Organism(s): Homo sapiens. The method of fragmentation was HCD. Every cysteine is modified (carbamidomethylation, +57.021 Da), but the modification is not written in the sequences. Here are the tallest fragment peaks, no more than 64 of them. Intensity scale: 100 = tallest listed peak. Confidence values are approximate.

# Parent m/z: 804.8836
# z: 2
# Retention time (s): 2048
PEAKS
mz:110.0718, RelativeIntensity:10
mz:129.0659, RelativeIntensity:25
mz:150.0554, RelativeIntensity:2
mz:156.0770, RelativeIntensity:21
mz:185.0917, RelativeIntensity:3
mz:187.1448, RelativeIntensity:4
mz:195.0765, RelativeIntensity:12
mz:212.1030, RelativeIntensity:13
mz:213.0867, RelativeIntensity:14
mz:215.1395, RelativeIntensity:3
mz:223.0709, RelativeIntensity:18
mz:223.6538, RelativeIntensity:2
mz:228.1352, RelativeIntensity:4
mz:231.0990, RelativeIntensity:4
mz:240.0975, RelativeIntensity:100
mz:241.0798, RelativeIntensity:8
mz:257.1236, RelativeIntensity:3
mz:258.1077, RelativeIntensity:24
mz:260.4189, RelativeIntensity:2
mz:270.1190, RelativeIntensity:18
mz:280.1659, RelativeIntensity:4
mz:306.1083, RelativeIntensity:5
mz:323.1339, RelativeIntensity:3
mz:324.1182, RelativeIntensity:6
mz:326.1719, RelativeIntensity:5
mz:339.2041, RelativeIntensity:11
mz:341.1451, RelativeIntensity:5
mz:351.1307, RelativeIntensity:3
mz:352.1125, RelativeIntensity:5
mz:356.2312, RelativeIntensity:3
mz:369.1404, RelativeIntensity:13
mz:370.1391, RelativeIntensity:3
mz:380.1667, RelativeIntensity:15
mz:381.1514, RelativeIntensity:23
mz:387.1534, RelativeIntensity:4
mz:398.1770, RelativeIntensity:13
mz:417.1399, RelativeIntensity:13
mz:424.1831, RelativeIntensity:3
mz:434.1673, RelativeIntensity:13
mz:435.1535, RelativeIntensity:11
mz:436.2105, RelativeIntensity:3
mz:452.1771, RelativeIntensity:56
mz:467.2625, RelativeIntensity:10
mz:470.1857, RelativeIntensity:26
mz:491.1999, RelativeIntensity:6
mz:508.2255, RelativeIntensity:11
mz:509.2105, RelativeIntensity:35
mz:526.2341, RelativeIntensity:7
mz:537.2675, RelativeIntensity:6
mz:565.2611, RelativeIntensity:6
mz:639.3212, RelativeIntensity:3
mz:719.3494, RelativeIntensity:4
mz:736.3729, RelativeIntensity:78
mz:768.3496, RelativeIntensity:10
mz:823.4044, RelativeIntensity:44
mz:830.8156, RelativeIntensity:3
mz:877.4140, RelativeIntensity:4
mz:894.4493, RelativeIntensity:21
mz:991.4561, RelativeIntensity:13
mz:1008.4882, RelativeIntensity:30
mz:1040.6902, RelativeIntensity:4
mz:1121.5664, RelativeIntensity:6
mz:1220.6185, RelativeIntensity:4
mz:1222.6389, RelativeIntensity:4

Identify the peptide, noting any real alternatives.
{"EQETINASPIQQGGH": 0.99}

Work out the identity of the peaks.
110.0718	imm. H
156.0770	y1
185.0917	int SP
187.1448	int TI-28
213.0867	int ET-18
215.1395	int TI
228.1352	int IN
231.0990	int ET
240.0975	b2-18
241.0798	b2-17
257.1236	int QQ
258.1077	b2
270.1190	y3
339.2041	int PIQ
369.1404	b3-18
380.1667	y4-18
381.1514	y4-17
387.1534	b3
398.1770	y4
467.2625	int PIQQ
470.1857	b4-18
509.2105	y5-17
526.2341	y5
639.3212	y6
719.3494	y7-17
736.3729	y7
768.3496	b7-18
823.4044	y8
877.4140	y9-17
894.4493	y9
991.4561	y10-17
1008.4882	y10
1121.5664	y11

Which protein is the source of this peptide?
Zinc finger E-box-binding homeobox 1 (ZEB1, P37275), residues 440 to 454.

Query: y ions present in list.
y1, y3, y4, y5, y6, y7, y8, y9, y10 and y11.

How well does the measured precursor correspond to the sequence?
-0.8 ppm, based on a calculated m/z of 804.8843.